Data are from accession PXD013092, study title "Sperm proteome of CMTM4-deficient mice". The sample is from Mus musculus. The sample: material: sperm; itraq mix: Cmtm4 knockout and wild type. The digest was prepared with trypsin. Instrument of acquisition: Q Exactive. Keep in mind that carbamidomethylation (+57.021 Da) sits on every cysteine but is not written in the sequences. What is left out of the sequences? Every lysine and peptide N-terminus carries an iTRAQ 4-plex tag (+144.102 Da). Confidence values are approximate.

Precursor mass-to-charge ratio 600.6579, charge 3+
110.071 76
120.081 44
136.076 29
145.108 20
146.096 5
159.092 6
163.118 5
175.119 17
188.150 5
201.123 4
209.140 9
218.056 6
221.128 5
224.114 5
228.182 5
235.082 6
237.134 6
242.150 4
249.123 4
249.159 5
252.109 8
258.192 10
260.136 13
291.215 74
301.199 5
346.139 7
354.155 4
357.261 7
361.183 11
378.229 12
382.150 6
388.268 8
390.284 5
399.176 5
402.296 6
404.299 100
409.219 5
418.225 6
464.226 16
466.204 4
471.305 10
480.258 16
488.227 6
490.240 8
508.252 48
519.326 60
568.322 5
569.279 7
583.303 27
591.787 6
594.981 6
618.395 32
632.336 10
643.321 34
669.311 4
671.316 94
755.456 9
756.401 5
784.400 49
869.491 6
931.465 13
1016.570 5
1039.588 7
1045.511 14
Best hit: DTFYIFNHVDIK
Match confidence: 99%
Modified residues: only the fixed ones; Formula: C80[13C]6H126N18[15N]2O22; Share of listed intensity explained: 78%; Cleavages seen: 11 of 11; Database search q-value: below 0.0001; From protein: Transmembrane 9 superfamily member 2 (Tm9sf2, P58021); Species: Mus musculus; Order not shown by the fragments: none
What each peak is:
Imm-H: 110.07
Imm-F: 120.08
Imm-Y: 136.08
cleaved tag: 145.11
HV-CO internal: 209.14
TF-CO internal: 221.13
NH-CO internal: 224.11
HV internal: 237.13
TF internal: 249.12
NH internal: 252.11
b1: 260.14
y1: 291.22
b2: 361.18
y5++: 378.23
FNH internal: 399.18
y2: 404.30
NHVD internal: 466.20
a3: 480.26
b3-H2O: 490.24
b3: 508.25
y3: 519.33
b8++: 591.79
p-NH3+++: 594.98
y4: 618.40
a4: 643.32
b4: 671.32
y5: 755.46
a5: 756.40
b5: 784.40
y6: 869.49
b6: 931.47
y7: 1016.57
b7: 1045.51